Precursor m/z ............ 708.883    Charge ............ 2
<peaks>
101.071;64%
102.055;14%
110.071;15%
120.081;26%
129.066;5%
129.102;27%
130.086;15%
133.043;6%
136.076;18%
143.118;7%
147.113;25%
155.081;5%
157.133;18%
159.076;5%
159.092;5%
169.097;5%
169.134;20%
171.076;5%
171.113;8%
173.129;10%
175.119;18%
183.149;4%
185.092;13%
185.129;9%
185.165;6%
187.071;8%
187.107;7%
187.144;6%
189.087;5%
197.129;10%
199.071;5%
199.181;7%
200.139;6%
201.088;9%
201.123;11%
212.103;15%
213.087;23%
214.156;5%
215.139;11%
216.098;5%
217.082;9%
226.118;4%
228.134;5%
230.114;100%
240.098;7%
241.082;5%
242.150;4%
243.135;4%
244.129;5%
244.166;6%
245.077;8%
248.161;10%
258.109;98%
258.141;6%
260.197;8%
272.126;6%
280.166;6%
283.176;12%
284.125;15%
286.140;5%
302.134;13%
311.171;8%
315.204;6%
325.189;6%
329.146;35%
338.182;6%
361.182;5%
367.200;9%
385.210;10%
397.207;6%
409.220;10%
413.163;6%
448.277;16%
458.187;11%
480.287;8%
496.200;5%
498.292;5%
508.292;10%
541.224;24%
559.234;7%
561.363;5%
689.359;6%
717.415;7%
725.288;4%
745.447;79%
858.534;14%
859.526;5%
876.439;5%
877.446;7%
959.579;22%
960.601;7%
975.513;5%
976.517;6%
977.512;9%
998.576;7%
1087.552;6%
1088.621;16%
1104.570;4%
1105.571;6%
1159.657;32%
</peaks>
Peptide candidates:
* [Carbamidomethyl]-AEAETLPSLSITK (confidence 80%)
Measured neutral mass: 1415.751 Da
Matched peaks: a2 at 230.11 | b2 at 258.11 | y7 at 745.45 | a1 at 101.07 | b3 at 329.15 | y11 at 1159.66 | y1-H2O at 129.10 | y1 at 147.11 | b5-H2O at 541.22 | y9 at 959.58 | y10 at 1088.62 | y4 at 448.28 | internal-AET-H2O at 284.13 | y1-NH3 at 130.09 | Imm-E at 102.06 | y8 at 858.53 | internal-PS at 185.09 | internal-AET at 302.13 | internal-SL at 201.12 | internal-TL at 215.14 | b4 at 458.19 | y2 at 248.16 | internal-PSLS at 385.21 | internal-SL-CO at 173.13 | internal-TL-H2O at 197.13 | internal-EA at 201.09 | b5 at 559.23 | b2-H2O at 240.10 | internal-TL-CO at 187.14 | y5 at 561.36 | b1 at 129.07 | internal-PSLSI at 498.29

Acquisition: Organisms in this study: Homo sapiens and Mus musculus. Experimental condition: material: pancreatic islets. enzyme=trypsin. Acquisition details: instrument Q Exactive, fragmentation HCD.